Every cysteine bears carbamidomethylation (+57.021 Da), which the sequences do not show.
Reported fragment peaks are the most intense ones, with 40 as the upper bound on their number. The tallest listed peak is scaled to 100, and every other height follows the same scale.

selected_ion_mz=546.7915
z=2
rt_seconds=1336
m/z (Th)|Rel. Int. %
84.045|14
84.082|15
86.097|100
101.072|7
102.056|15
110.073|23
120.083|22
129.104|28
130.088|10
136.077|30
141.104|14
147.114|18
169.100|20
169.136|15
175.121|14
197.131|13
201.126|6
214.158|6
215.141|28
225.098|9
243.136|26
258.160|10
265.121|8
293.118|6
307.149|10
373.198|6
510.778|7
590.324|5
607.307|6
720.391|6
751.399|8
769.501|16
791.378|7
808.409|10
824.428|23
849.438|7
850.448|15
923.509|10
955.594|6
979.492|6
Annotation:
- 147.114: y1
- 307.149: y2
- 850.448: y7
- 979.492: y8
- 243.136: b2
- 129.104: y1-H2O
- 130.088: y1-NH3
- 215.141: a2
- 84.045: imm. E-H2O
- 84.082: imm. K-NH3
- 86.097: imm. L/I
- 102.056: imm. E
Best match: IEVTETICK - 98%
PTMs: only the fixed ones; Formula: C46H81N11O17S; Theoretical neutral mass: 1091.5533 Da; Precursor mass error: +13.9 ppm; Intensity explained: 47%; Backbone bonds with an ion: 4 of 8; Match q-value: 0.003; Protein: Protein canopy homolog 3 (CNPY3, Q9BT09); Protein's organism: Homo sapiens; Measured neutral mass: 1091.568 Da; Peptide ends: one end was not made by the enzyme

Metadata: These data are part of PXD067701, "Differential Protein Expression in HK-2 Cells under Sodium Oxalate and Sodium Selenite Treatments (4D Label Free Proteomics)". Organism: Homo sapiens. Conditions of this sample: strain: HK-2; material: cells. The enzyme used for digestion was trypsin. The spectra come from Q Exactive, and fragmentation was by HCD.